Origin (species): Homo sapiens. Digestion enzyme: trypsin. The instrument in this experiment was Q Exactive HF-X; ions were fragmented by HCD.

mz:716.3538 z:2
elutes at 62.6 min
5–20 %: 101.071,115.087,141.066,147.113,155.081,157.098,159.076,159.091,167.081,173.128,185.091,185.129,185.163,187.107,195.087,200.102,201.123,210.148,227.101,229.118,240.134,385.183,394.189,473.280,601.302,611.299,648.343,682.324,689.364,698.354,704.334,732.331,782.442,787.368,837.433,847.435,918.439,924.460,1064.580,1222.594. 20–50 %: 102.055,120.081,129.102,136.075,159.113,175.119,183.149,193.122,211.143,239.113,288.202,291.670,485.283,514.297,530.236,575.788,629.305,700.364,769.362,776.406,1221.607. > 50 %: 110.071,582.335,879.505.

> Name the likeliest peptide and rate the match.
* (pyro)-QVAPESHWPELR | 99%

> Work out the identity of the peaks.
Imm-Q 101.071; Imm-E 102.055; Imm-H 110.071; Imm-W 159.091; y1 175.119; y2 288.202; y4 514.297; y9(2+) 575.788; y10(2+) 611.299; b11(2+) 629.305; y5 700.364; a7 704.334; b7 732.331; y6 837.433; y7 924.460; y10 1221.607
Probably mixed in: HTFSGVASVESSSGEAFHVGKTPIVGQPSIPGGPVR, charge 5, m/z 715.97; its peaks: b2 239.113; y5 485.283; b5 530.236; y6 582.335; b8 787.368; y9 879.505; y11 1064.580